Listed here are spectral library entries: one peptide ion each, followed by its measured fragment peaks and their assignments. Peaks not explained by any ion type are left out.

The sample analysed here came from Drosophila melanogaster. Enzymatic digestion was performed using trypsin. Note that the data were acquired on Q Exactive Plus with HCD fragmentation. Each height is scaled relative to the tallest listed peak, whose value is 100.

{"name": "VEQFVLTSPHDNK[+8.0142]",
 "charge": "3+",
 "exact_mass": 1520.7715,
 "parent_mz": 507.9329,
 "x": [110.072, 120.081, 137.117, 155.127, 201.124, 229.119, 269.170, 357.174, 360.226, 375.203, 460.241, 504.247, 521.256, 618.309, 638.332, 705.341, 806.389, 919.473, 1018.541],
 "ab": [23, 46, 32, 37, 100, 74, 29, 15, 24, 13, 29, 14, 15, 49, 29, 34, 71, 53, 24],
 "assignment": ["H immonium", "F immonium", "y1-H2O", "y1", "a2", "b2", "y2", "b3", "internal-FVL", "internal-QFV", "y8^2+", "b4", "y4", "y5", "y11-H2O^2+", "y6", "y7", "y8", "y9"]}
ID confidence: firm, 99%

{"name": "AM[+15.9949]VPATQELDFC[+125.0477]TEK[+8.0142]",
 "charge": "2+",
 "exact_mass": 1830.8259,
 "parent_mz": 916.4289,
 "x": [155.082, 219.080, 270.145, 318.149, 398.204, 700.326, 748.846, 757.851, 760.344, 807.385, 875.367, 988.454, 1117.501, 1346.604, 1417.637, 1514.695, 1613.765],
 "ab": [6, 100, 8, 34, 7, 9, 9, 59, 9, 21, 7, 7, 9, 12, 7, 91, 9],
 "assignment": ["b2-CH4SO", "b2", "internal-PAT", "b3", "internal-PATQ", "y11-H2O^2+", "y12-H2O^2+", "y12^2+", "y5", "y13^2+", "y6", "y7", "y8", "y10", "y11", "y12", "y13"]}
ID confidence: good, 90%

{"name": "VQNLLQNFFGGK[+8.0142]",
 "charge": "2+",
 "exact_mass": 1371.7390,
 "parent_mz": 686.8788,
 "x": [101.072, 120.081, 137.117, 155.127, 200.140, 211.108, 212.148, 228.135, 242.150, 243.109, 269.170, 325.151, 341.219, 342.178, 356.193, 416.239, 427.267, 455.262, 469.277, 563.308, 568.347, 677.351, 788.383, 805.409, 918.493, 1031.577, 1128.591, 1145.620, 1256.649],
 "ab": [5, 7, 6, 6, 19, 32, 7, 100, 7, 12, 30, 7, 10, 52, 11, 21, 10, 18, 6, 13, 5, 27, 14, 43, 74, 26, 10, 88, 7],
 "assignment": ["Q immonium", "F immonium", "y1-H2O", "y1", "a2", "b2-NH3", "y2", "b2", "internal-LQ", "internal-QN", "y3", "b3-NH3", "internal-NLL", "b3", "internal-QNL", "y4", "a4", "b4", "internal-QNLL", "y5", "b5", "y6", "y7-NH3", "y7", "y8", "y9", "y10-NH3", "y10", "y11-NH3"]}
ID confidence: firm, 99%

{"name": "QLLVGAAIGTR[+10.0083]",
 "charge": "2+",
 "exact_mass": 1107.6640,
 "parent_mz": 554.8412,
 "x": [84.045, 86.097, 101.072, 143.118, 171.113, 185.128, 185.165, 199.181, 213.160, 214.155, 224.139, 225.124, 227.176, 228.134, 242.150, 299.172, 337.224, 338.208, 343.197, 355.234, 436.292, 437.274, 456.281, 494.298, 527.318, 545.835, 598.355, 655.377, 754.445, 867.529],
 "ab": [11, 100, 8, 5, 3, 7, 10, 5, 5, 26, 14, 5, 3, 4, 26, 3, 8, 16, 8, 20, 4, 3, 5, 5, 10, 49, 9, 68, 34, 34],
 "assignment": ["Q-NH3 immonium", "L/I immonium", "a1", "internal-IG-CO", "internal-IG", "y1", "internal-LV-CO", "internal-LL-CO", "internal-LV", "a2", "b2-H2O", "b2-NH3", "internal-LL", "internal-VGA", "b2", "internal-VGAA", "b3-H2O", "b3-NH3", "y3", "b3", "b4-H2O", "b4-NH3", "y4", "b5-NH3", "y5", "precursor-H2O^2+", "y6", "y7", "y8", "y9"]}
ID confidence: firm, 99%